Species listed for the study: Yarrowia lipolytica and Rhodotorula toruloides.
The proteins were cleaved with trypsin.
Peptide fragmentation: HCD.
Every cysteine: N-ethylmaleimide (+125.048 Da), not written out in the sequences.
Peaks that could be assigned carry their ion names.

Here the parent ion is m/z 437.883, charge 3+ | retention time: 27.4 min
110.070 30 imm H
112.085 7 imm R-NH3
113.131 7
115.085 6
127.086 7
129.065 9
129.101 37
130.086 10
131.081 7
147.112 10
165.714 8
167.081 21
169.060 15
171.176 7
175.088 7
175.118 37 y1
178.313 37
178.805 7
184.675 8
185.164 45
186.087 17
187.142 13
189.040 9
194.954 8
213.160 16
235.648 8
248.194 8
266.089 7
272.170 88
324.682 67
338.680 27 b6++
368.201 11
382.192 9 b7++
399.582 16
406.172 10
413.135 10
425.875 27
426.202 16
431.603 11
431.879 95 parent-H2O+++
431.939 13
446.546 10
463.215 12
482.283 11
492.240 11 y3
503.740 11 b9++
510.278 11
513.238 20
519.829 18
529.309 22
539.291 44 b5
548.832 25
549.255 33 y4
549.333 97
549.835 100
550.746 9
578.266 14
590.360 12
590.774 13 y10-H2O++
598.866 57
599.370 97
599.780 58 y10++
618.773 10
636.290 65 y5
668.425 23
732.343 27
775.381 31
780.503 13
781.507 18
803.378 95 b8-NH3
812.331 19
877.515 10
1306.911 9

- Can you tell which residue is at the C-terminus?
  R, arginine.

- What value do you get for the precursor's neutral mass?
  A neutral mass of 1310.627 Da follows from (m/z − 1.00728) × 3.

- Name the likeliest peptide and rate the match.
  IGRPDHSGWMR (confidence 0.99)

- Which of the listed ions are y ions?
  y1, y3, y4, y5 and y10.